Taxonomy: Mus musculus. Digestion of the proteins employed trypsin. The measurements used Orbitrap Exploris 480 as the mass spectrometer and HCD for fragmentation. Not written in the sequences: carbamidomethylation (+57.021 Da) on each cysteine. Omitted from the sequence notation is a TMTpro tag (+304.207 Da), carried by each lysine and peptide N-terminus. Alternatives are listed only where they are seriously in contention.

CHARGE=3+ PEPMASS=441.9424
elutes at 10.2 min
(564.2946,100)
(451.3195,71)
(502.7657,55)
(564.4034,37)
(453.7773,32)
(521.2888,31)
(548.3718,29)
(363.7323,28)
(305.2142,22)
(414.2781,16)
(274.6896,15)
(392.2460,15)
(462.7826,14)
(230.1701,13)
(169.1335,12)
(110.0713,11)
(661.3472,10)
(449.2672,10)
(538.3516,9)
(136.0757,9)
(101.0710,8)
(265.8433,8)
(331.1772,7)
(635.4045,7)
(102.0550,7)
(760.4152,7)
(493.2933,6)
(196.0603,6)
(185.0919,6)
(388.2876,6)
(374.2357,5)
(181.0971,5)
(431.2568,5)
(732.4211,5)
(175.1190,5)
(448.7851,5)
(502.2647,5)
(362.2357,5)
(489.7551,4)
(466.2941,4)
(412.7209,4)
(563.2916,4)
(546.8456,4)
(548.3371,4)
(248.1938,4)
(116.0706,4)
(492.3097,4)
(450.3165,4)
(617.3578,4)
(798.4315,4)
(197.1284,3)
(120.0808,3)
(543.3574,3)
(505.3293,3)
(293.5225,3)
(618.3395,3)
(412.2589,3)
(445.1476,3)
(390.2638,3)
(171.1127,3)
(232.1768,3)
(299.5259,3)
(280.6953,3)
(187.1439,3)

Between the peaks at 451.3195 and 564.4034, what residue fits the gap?
Observed 113.0839, residue mass 113.0841, matched to leucine or isoleucine (L/I).

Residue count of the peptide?
7 amino acid residues.

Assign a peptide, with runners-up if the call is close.
GSDPVLK - confident

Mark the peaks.
305.2142 = tag ion; 362.2357 = b1; 431.2568 = b2-H2O; 449.2672 = b2; 451.3195 = y1; 564.2946 = b3; 564.4034 = y2; 661.3472 = b4; 732.4211 = a5; 760.4152 = b5